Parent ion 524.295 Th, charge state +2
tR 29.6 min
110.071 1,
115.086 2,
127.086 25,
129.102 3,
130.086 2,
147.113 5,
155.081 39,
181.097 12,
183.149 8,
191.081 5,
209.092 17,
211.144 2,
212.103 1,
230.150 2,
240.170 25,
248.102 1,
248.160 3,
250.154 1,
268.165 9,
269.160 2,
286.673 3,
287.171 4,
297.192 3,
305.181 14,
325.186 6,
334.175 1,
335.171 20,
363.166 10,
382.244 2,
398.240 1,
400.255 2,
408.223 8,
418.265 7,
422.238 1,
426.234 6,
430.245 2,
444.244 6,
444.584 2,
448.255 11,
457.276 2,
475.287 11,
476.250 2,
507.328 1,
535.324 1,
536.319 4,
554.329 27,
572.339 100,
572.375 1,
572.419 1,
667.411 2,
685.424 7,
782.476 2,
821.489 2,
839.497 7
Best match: (pyro)-QPGPLPGLGTK
How sure: 99%
Mods: cyclisation to pyroglutamate on the N-terminus; Chemical formula: C48H78N12O14; Monoisotopic mass: 1046.5760 Da; Bond coverage: 9 of 10; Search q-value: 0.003; Observed mass: 1046.575 Da; Order taken from the database: Q1-P2
Ions assigned: int. PG-28 at 127.086; y1-18 at 129.102; y1-17 at 130.086; y1 at 147.113; int. PG at 155.081; a2 at 181.097; int. PL-28 at 183.149; b2-18 at 191.081; b2 at 209.092; int. PL at 211.144; y2-18 at 230.150; b3-18 at 248.102; y2 at 248.160; int. GPL at 268.165; y6(2+) at 286.673; y3-18 at 287.171; y3 at 305.181; int. PGLG at 325.186; a4 at 335.171; b4 at 363.166; y4-18 at 400.255; y4 at 418.265; int. PGLGT at 426.234; a5 at 448.255; y5-18 at 457.276; y5 at 475.287; b5 at 476.250; int. PLPGLG at 535.324; y6-18 at 554.329; y6 at 572.339; y7-18 at 667.411; y7 at 685.424; y8 at 782.476; y9-18 at 821.489; y9 at 839.497

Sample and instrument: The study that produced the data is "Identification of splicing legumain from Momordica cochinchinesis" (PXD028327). The sample was obtained from Momordica cochinchinensis. Digestion: trypsin. Instrument used: LTQ Orbitrap Elite. Fragmentation used: HCD.